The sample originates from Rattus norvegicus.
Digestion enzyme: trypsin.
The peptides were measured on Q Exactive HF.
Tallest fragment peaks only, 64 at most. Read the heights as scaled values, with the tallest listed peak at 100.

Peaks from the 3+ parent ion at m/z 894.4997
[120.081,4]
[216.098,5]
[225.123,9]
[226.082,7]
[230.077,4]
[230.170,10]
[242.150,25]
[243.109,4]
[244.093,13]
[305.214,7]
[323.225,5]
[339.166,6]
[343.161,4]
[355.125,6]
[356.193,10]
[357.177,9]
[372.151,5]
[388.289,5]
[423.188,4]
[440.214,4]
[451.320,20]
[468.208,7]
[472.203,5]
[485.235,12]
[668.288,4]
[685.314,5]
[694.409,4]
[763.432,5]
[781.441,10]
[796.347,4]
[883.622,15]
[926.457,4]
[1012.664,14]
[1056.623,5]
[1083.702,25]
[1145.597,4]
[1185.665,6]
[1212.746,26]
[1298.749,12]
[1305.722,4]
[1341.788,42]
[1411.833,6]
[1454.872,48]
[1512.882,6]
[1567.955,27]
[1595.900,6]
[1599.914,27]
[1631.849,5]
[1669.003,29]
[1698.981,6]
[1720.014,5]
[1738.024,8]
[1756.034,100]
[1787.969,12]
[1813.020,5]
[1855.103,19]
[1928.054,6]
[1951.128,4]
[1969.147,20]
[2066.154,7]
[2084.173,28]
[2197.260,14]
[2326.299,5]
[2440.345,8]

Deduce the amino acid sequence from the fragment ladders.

For the precursor at m/z 894.4997 in charge state 3+, the neutral mass is 2680.477 Da.

y series | from C-terminus | start H2O + H+ (19.018):
y1 451.320: +432.302 = K(+304.21)
y2 883.622: +432.302 = K(+304.21)
y3 1012.664: +129.042 = E
y4 1083.702: +71.038 = A
y5 1212.746: +129.044 = E
y6 1341.788: +129.042 = E
y7 1454.872: +113.084 = L/I
y8 1567.955: +113.083 = L/I
y9 1669.003: +101.048 = T
y10 1756.034: +87.031 = S
y11 1855.103: +99.069 = V
y12 1969.147: +114.044 = N
y13 2084.173: +115.026 = D
y14 2197.260: +113.087 = L/I
y15 2326.299: +129.039 = E
y16 2440.345: +114.046 = N
What remains between the final y ion and the whole peptide (MH+)? 241.14 = a gap consistent with L/I + Q

The b series is read from the N-terminus and starts from a proton (1.007):
b2 242.150: +241.143 = a gap consistent with L/I + Q
b3 356.193: +114.043 = N
b4 485.235: +129.042 = E
b ion 926.457: +441.222 = a stretch that the mass alone does not identify

These singly charged ions give only part of the sequence: <gap 241.143>NELDNVSTLLEEAEK(+304.21)K(+304.21). Read L as L or I.

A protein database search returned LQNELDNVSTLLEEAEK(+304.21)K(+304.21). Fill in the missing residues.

Gap 241.143 -> LQ (241.143)
Whole peptide: calculated 2680.478 Da, measured 2680.477.

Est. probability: 99%
Labelled peaks: 1756.03 y(10) | 1454.87 y(7) | 1341.79 y(6) | 1669.00 y(9) | 2084.17 y(13) | 1567.96 y(8) | 1212.75 y(5) | 1083.70 y(4) | 242.15 b(2) | 451.32 y(1) | 1969.15 y(12) | 1855.10 y(11) | 883.62 y(2) | 1012.66 y(3) | 2197.26 y(14) | 244.09 internal NE | 485.24 b(4) | 356.19 b(3) | 357.18 internal NEL | 225.12 b(2)-NH3 | 1738.02 y(10)-H2O | 2440.35 y(16) | 468.21 b(4)-NH3 | 2066.15 y(13)-H2O | 226.08 internal NE-H2O | 305.21 whole tag | 339.17 b(3)-NH3 | 372.15 internal QNE | 2326.30 y(15) | 472.20 internal NELD | 216.10 internal NE-CO | 230.08 internal DN | 243.11 internal QN | 926.46 b(8) | 343.16 internal LDN | 1951.13 y(12)-H2O